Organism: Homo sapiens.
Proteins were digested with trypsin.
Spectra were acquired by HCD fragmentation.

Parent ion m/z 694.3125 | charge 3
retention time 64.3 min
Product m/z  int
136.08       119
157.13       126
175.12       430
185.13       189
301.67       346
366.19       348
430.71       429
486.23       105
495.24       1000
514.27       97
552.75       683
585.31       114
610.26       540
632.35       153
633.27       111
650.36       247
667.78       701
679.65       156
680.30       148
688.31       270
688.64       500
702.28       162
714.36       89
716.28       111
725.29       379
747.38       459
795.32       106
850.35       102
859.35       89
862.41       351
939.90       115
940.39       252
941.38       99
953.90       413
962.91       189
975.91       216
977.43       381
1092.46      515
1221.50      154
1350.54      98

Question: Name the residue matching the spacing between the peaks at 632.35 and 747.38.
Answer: It works out to 115.03, which fits asparagine (N) with deamidation (residue mass 115.03).

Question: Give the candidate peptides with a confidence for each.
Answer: {"IAYQRN[Deamidated]DDDEEEAARER": "very strong, 99%"}

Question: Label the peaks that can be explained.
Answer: 175.12 -> y1, 301.67 -> y5^2, 366.19 -> y6^2, 430.71 -> y7^2, 495.24 -> y8^2, 552.75 -> y9^2, 610.26 -> y10^2, 667.78 -> y11^2, 725.29 -> y12^2, 185.13 -> b2, 632.35 -> b5, 747.38 -> b6, 862.41 -> b7, 977.43 -> b8, 1092.46 -> b9, 1221.50 -> b10, 1350.54 -> b11, 953.90 -> b16^2, 514.27 -> y4-NH3, 585.31 -> y5-NH3, 714.36 -> y6-NH3, 486.23 -> y8-H2O^2, 939.90 -> y15-H2O^2, 940.39 -> y15-NH3^2, 975.91 -> y16-NH3^2, 157.13 -> a2, 688.31 -> p-H2O^3, 688.64 -> p-NH3^3, 136.08 -> imm Y